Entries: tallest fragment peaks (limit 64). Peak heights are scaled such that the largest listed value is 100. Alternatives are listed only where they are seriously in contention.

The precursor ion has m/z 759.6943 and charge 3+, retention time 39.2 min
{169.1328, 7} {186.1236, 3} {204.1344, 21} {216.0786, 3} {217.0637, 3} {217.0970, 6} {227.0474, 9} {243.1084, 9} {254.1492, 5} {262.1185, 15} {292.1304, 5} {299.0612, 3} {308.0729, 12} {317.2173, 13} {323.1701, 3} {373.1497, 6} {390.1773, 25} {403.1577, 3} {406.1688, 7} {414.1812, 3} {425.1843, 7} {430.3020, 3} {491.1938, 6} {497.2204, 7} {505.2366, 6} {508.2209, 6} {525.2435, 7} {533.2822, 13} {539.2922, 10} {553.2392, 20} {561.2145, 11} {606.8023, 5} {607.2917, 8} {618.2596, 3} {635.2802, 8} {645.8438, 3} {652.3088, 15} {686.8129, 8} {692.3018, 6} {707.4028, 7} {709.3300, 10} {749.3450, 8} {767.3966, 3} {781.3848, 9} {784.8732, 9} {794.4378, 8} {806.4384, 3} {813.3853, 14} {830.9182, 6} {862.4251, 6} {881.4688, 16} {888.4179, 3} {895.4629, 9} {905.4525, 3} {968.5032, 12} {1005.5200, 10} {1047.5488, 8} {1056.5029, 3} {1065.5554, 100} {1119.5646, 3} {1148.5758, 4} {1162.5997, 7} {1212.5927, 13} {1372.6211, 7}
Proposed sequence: FNQYVGPVC[Carbamidomethyl]M[Oxidation]PSSSYNLLGK (confident, 99%)
Modifications: carbamidomethylation on C9 and oxidation on M10 | Calculated monoisotopic mass: 2276.0606 Da | Error: +0.2 ppm | Explained intensity: 74% | Cleavages seen: 15 of 19 | Protein match: Peptidase S1 domain-containing protein (NEZAVI_LOCUS10082, A0A9P0HFB8) | Residues: 418-437 | Observed mass: 2276.061 Da | Order taken from the database: F1-N2, P7-V8, Y15-N16, G19-K20
Interpreted peaks: 186.1236 (y2-H2O), 204.1344 (y2), 243.1084 (int(NQ)), 254.1492 (int(VGP)), 262.1185 (b2), 292.1304 (int(QY)), 308.0729 (int(C[Carbamidomethyl]M[Oxidation])), 317.2173 (y3), 373.1497 (b3-NH3), 390.1773 (b3), 406.1688 (int(NQY)), 414.1812 (int(GPVC[Carbamidomethyl])), 430.3020 (y4), 505.2366 (int(NQYV)), 525.2435 (a4), 533.2822 (y10++), 553.2392 (b4), 606.8023 (y11++), 635.2802 (b5-NH3), 652.3088 (b5), 686.8129 (y12++), 692.3018 (b6-NH3), 707.4028 (y6), 709.3300 (b6), 781.3848 (y15-CH4SO++), 784.8732 (y14++), 794.4378 (y7), 813.3853 (y15++), 881.4688 (y8), 888.4179 (b8-NH3), 905.4525 (b8), 968.5032 (y9), 1047.5488 (y10-H2O), 1056.5029 (y19-H2O++), 1065.5554 (y10), 1212.5927 (y11), 1372.6211 (y12)

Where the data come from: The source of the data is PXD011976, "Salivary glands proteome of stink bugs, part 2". Organism: Nezara viridula. Recorded for this sample: material: salivary glands; sex and stage: mature female; extract: soluble protein extract, trypsin digest. Digestion enzyme: trypsin. Mass spectrometer: Q Exactive Plus.